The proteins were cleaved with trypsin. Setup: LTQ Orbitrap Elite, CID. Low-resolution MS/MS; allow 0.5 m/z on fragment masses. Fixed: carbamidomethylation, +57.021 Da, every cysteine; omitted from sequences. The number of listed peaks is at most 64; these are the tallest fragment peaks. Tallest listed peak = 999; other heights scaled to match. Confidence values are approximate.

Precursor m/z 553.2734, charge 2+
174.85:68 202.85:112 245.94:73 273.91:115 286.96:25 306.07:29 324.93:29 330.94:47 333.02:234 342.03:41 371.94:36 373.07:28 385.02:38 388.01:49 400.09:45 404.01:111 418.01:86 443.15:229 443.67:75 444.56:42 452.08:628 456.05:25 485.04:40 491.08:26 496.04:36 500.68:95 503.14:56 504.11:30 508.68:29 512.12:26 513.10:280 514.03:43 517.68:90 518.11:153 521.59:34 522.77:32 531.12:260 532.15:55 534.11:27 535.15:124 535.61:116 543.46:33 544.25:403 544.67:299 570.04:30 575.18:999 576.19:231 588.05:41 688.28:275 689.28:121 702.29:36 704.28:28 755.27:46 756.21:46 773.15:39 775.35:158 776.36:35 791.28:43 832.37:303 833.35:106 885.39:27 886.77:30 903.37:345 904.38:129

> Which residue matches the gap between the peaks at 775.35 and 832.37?
Observed difference: 57.02. Matching residue: glycine (G). Residue mass: 57.02.

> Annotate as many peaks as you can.
y3 = 333.02 | y4 = 404.01 | y5 = 518.11 | y6 = 575.18 | y7 = 688.28 | y8 = 775.35 | y9 = 832.37 | y10 = 903.37 | y10^2 = 452.08 | y11^2 = 517.68 | b2 = 202.85 | b3 = 273.91 | b4 = 330.94 | b5 = 418.01 | b6 = 531.12 | b7 = 588.05 | b8 = 702.29 | b9 = 773.15 | y10-18 = 885.39 | y10-18^2 = 443.15 | b5-18 = 400.09 | b6-18 = 513.10 | b7-18 = 570.04 | b9-18 = 755.27 | b9-17 = 756.21 | a6 = 503.14 | precursor-18^2 = 544.25 | b6-18 iso1 = 514.03 | b6 iso1 = 532.15 | y6 iso1 = 576.19 | y7 iso1 = 689.28 | y8 iso1 = 776.36 | y9 iso1 = 833.35 | y10 iso1 = 904.38

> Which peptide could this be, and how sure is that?
AMAGSIGNASAR
ID confidence: 99%
Other possibilities: none in contention

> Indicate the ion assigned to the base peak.
For m/z 575.18, the assignment is y6: the last 6 residues (GNASAR), charge 1+.